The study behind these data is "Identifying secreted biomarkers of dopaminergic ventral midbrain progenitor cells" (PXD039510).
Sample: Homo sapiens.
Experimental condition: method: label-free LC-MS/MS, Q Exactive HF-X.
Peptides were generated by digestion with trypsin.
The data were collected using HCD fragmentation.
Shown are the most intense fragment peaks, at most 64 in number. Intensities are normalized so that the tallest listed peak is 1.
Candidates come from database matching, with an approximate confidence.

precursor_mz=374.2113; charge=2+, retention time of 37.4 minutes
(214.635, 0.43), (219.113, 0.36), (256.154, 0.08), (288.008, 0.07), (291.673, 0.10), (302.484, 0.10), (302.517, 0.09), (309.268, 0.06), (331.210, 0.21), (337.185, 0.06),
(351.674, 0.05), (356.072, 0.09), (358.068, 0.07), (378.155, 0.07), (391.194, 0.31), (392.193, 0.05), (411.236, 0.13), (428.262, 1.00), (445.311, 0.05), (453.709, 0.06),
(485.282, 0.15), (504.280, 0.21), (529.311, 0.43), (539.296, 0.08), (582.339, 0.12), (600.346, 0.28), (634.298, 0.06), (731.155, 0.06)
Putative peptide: FATPGVR
Estimated confidence: 0.98
Mods: none
Chemical formula: C34H54N10O9
Error: +0.7 ppm
Explained intensity: 65%
Bond coverage: 4 of 6
Order taken from the database: G5-R7
Identified fragments:
m/z 428.262: y(4)+
m/z 214.635: y(4)++
m/z 529.311: y(5)+
m/z 219.113: b(2)+
m/z 600.346: y(6)+
m/z 331.210: y(3)+
m/z 411.236: y(4)-NH3+
m/z 582.339: y(6)-H2O+
m/z 291.673: y(6)-H2O++
m/z 256.154: y(5)-H2O++